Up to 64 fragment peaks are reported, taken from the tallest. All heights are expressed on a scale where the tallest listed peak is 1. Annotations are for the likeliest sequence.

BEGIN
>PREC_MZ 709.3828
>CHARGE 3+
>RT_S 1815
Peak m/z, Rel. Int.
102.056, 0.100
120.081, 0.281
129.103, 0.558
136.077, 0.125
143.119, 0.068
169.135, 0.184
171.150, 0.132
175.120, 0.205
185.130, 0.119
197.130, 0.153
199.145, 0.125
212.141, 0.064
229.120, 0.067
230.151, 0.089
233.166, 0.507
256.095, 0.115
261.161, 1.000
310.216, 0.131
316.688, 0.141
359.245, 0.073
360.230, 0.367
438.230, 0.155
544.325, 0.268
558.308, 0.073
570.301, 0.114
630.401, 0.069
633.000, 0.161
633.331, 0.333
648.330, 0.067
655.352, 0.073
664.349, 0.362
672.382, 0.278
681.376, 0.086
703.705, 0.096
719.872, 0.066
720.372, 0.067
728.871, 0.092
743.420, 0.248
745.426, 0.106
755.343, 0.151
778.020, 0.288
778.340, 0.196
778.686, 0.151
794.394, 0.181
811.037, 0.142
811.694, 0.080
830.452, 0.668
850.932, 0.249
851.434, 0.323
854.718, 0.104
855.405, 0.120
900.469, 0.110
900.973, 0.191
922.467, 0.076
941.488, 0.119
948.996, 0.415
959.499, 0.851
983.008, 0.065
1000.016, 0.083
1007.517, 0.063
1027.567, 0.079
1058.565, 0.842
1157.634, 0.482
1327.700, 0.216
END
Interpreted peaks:
  102.06 imm(E)
  175.12 y1
  212.14 b2-H2O
  230.15 b2
  558.31 y9^2
  570.30 b10^2
  630.40 y5
  633.00 y16^3
  633.33 y16^3 M+1
  655.35 y11-H2O^2
  664.35 y11^2
  703.71 precursor-NH3^3
  719.87 y12-H2O^2
  720.37 y12-H2O^2 M+1
  728.87 y12^2
  745.43 y6
  794.39 y13^2
  850.93 y14^2
  851.43 y14^2 M+1
  900.47 y15^2
  900.97 y15^2 M+1
  949.00 y16^2
  1327.70 y11
Proposed peptide: KTPVLMEPDQELDKIVDR
Confidence in the match: 99%
Chemical formula: C92H156N24O31S | Theoretical neutral mass: 2125.1089 Da | Precursor mass error: +8.3 ppm | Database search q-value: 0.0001

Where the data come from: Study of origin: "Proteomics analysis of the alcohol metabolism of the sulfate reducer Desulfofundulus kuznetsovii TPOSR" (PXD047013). Sampled organism(s): Desulfofundulus sp. TPOSR. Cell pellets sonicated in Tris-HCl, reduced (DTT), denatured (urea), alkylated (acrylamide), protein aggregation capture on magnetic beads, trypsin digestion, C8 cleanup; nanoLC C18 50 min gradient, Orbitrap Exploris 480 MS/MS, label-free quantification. The sample: strain: TPOSR (DSM 110707); genome: GCF_011393055.1; material: cells; treatment: lactate (20 mM) as electron donor; time: mid-exponential phase. Enzymatic digestion was performed using trypsin. Instrument: Orbitrap Exploris 480; fragmentation: HCD.